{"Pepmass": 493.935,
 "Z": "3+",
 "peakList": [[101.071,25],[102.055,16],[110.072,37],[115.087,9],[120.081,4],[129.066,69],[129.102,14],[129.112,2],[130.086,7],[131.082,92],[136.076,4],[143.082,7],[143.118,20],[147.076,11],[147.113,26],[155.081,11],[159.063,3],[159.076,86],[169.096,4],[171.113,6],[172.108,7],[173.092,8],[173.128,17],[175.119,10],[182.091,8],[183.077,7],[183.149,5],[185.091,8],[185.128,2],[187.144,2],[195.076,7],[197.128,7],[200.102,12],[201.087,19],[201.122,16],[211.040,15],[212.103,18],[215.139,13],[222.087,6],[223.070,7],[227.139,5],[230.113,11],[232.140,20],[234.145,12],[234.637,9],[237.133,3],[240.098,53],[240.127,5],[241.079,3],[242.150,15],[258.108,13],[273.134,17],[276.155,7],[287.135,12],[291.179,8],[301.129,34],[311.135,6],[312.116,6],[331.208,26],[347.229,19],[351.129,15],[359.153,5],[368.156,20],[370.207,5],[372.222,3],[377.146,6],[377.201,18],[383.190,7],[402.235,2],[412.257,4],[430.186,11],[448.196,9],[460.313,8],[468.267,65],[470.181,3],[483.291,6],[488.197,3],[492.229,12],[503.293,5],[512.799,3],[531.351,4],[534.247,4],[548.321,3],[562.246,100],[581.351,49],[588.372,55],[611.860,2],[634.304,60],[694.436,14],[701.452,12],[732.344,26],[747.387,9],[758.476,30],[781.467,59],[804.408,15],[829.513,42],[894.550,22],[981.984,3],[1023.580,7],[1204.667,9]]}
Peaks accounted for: 175.119: y1+ +R | 232.140: y2+ +G | 331.208: y3+ +V | 468.267: y4+ +H | 234.637: y4++ | 581.351: y5+ +L | 291.179: y5++ | 694.436: y6+ +I | 781.467: y7+ +S | 894.550: y8+ +L | 258.108: b2+ +EQ | 503.293: y9-H2O++ | 240.098: b2-H2O+ | 241.079: b2-NH3+ | 368.156: b3-H2O+ | 102.055: a1+ | 230.113: a2+ | 101.071: imm. Q | 110.072: imm. H | 129.112: imm. R
Possible sequences:
  EQQAELSILHVGR, probability 99%
Modifications: none
Chemical formula: C63H106N20O21
Calculated monoisotopic mass: 1478.7841 Da
Explained intensity: 28%
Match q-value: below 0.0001
From protein: Universal stress protein YxiE (yxiE, P42297)
Position in protein: 28-40
Taxon: Bacillus subtilis

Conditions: The sample comes from Bacillus subtilis subsp. subtilis str. 168. Sample conditions: strain: 168. Peptides were generated by digestion with trypsin. Instrument of acquisition: Q Exactive.